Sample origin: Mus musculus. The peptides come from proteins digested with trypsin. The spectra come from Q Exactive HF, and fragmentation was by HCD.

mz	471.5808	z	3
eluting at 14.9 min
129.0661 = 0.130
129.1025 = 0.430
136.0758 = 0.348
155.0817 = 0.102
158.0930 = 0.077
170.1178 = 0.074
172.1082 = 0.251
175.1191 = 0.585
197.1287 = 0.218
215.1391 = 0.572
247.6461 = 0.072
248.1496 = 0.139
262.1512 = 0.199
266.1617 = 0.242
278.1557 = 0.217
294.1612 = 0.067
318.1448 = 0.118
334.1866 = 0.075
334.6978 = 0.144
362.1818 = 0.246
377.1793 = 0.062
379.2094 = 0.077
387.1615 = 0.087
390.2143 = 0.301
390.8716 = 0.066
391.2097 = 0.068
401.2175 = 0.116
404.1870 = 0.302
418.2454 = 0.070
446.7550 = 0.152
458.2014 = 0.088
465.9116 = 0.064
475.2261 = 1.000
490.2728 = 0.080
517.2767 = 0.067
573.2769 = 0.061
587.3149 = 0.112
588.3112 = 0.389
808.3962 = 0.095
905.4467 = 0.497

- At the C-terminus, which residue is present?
  It is arginine (R).

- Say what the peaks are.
  175.1191 y_1, 404.1870 y_3, 475.2261 y_4, 588.3112 y_5, 808.3962 y_7, 905.4467 y_8, 517.2767 y_9^2+, 390.8716 y_10^3+, 158.0930 y_1-NH3, 387.1615 y_3-NH3, 458.2014 y_4-NH3, 362.1818 b_3-H2O, 490.2728 b_4-H2O, 215.1391 a_2, 155.0817 internal-PG, 266.1617 internal-HK, 318.1448 internal-PGY, 136.0758 Imm-Y, 391.2097 y_10^3+ isotope

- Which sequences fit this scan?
  EIHKPGYLANDR (confidence 99%)